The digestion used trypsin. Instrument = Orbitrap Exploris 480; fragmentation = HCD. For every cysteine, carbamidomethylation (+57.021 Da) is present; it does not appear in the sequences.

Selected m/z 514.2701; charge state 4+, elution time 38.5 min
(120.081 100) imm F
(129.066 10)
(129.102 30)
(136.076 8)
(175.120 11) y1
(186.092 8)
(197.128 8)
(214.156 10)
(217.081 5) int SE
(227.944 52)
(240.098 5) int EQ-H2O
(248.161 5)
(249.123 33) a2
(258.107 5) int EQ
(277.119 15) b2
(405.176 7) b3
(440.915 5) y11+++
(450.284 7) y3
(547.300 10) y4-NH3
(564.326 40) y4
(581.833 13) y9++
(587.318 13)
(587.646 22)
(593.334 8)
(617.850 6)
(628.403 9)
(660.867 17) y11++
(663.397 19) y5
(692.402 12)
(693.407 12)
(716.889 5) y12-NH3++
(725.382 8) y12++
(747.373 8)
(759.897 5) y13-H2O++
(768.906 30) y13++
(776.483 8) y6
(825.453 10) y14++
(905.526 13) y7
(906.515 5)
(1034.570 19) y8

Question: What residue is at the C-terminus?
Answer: R (arginine).

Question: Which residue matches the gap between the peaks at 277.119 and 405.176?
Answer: Delta = 128.057; match: glutamine (Q) (residue mass 128.059).

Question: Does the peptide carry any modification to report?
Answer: No.

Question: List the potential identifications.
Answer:
- FEQLSESAKEELVNFKR	99%

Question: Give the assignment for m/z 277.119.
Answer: For m/z 277.119, the assignment is b2: the first 2 residues (FE), charge 1+.

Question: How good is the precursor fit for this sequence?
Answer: Since the calculated m/z is 514.2693, the error works out to +1.6 ppm.